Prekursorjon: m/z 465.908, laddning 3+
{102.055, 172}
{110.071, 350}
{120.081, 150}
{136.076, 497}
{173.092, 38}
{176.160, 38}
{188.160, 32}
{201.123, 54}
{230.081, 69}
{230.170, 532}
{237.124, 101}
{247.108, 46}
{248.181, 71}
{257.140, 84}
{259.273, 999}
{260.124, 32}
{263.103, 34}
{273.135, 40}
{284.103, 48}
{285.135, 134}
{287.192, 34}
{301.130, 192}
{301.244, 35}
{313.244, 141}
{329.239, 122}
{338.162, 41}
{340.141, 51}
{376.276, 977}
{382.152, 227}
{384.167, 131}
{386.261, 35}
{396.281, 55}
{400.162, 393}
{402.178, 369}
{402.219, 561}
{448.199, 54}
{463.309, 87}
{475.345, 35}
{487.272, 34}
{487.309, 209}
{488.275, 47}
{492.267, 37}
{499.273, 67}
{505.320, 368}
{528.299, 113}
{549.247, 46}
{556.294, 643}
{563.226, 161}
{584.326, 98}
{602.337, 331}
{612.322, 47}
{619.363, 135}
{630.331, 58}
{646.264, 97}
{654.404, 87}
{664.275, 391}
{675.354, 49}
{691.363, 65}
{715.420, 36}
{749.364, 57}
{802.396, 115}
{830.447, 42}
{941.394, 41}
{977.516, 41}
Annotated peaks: 102.055 [E immonium], 110.071 [H immonium], 120.081 [F immonium], 136.076 [Y immonium], 230.170 [tag ion], 237.124 [a2], 247.108 [b2-H2O], 257.140 [int HF-CO], 263.103 [int FD], 273.135 [int YH-CO], 285.135 [int HF], 301.130 [int YH], 376.276 [y1], 384.167 [b3-H2O], 400.162 [int HFD], 402.178 [b3], 448.199 [int YHF], 487.309 [y2-H2O], 505.320 [y2], 549.247 [b4], 563.226 [int YHFD], 602.337 [y3-NH3], 619.363 [y3], 646.264 [b5-H2O], 664.275 [b5], 715.420 [y4-NH3], 830.447 [y5-NH3], 977.516 [y6-NH3]
Potential peptides:
1) TYHFDINEK(+229.16) (secure)
PTMs: a TMT 6/10/11-plex tag on K9 | Molecular formula: C61[13C]4H95N14[15N]O19 | Theoretical neutral mass: 1394.7033 Da | Intensity explained: 58% | Taxon: Bacillus subtilis | Neutral mass: 1394.702 Da

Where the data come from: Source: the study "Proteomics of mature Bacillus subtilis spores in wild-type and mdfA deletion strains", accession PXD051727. Sample: Bacillus subtilis PY79. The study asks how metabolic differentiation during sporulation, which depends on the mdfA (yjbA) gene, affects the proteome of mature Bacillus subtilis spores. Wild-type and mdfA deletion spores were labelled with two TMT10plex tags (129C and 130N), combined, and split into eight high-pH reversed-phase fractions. The proteins underwent trypsin digestion. For these measurements the instrument was Orbitrap Fusion.